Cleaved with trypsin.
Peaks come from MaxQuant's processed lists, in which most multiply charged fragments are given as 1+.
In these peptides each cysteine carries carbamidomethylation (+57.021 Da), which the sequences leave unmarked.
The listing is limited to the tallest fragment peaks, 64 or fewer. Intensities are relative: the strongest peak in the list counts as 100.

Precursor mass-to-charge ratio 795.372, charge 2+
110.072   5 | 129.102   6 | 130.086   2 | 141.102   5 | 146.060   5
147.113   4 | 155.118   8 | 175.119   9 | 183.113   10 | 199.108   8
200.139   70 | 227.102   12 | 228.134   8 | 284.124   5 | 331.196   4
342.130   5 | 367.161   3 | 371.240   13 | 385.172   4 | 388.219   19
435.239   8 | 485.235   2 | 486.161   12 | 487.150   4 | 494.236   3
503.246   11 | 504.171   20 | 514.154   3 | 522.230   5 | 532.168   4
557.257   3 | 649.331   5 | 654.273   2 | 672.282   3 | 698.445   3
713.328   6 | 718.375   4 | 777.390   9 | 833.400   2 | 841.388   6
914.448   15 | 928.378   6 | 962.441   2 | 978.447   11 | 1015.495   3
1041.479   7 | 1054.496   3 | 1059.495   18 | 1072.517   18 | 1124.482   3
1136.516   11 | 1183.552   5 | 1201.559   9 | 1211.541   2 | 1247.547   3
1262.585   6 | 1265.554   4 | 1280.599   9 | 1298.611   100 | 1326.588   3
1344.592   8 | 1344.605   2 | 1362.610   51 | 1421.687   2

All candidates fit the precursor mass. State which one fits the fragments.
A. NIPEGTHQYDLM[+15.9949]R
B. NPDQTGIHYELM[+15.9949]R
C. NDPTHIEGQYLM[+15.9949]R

A - NIPEGTHQYDLM[+15.9949]R. The b and y ions that match come to 9 for A, 2 for B and 2 for C.

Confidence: 0.99
Fragment annotation: y1 = 175.119 | y3 = 435.239 | y5 = 713.328 | y6 = 841.388 | y7 = 978.447 | y9 = 1136.516 | y10 = 1265.554 | y11 = 1362.610 | b2 = 228.134 | y3-CH4SO = 371.240 | y5-CH4SO = 649.331 | y6-CH4SO = 777.390 | y7-CH4SO = 914.448 | y8-CH4SO = 1015.495 | y9-CH4SO = 1072.517 | y10-CH4SO = 1201.559 | y10-H2O = 1247.547 | y11-CH4SO = 1298.611 | y11-H2O = 1344.605 | a2 = 200.139 | PEG internal = 284.124 | PEGT internal = 385.172 | PEGTH internal = 522.230 | immonium H = 110.072